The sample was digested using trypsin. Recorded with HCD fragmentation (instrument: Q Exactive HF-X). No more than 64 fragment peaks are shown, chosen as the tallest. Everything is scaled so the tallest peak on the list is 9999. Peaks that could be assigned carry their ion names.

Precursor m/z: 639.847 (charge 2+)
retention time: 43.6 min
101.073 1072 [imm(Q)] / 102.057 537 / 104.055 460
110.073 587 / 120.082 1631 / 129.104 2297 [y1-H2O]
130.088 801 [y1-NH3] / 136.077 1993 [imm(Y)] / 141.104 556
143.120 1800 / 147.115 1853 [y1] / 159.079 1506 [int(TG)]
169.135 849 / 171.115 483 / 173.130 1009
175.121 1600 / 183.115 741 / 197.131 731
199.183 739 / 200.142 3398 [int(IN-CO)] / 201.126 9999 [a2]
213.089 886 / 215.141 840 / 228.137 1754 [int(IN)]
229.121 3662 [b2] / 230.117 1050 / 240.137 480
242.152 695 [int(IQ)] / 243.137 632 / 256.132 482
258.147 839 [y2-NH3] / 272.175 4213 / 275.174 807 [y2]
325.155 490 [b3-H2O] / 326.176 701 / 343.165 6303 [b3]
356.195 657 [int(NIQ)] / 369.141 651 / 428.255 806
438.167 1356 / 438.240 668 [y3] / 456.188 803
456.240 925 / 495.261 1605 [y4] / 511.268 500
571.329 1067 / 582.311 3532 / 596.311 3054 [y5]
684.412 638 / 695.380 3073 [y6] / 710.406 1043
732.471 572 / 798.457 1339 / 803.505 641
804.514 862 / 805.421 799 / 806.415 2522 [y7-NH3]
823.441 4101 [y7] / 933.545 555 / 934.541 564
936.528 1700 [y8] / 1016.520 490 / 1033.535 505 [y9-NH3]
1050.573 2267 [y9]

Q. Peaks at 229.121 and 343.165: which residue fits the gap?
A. Gap: 114.044 | Match: asparagine (N) | Residue mass: 114.043

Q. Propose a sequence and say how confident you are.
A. DINIQVTGYQK
Chance of being right: 99%